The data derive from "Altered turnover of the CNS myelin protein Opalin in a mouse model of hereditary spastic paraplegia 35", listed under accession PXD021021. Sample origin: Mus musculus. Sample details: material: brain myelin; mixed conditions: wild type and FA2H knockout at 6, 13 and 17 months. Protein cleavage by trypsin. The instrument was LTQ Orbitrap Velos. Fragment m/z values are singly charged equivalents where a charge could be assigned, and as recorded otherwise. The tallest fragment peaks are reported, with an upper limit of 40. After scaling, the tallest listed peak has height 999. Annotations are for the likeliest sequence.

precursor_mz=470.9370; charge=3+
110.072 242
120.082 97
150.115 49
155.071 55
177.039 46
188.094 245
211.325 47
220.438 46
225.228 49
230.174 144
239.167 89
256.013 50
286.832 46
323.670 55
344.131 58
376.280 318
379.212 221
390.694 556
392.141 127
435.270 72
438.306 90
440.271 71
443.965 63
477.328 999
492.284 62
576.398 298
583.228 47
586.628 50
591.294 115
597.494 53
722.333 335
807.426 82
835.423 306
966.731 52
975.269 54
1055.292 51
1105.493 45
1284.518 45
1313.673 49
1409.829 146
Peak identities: 110.072 (H immonium); 230.174 (whole tag); 239.167 (y2++); 344.131 (internal-PDM); 376.280 (y1+); 379.212 (b3+); 477.328 (y2+); 576.398 (y3+); 591.294 (b5+); 722.333 (b6+); 807.426 (a7+); 835.423 (b7+)
Interpretation: LQHPDMLVTK[TMT6plex]
Estimated probability: 99%
Calculated mass: 1409.7904 Da | Precursor mass error: -0.8 ppm | Protein's organism: Mus musculus | Precursor neutral mass: 1409.789 Da | Order not fixed by the main ion series: L1-H3, P4-D5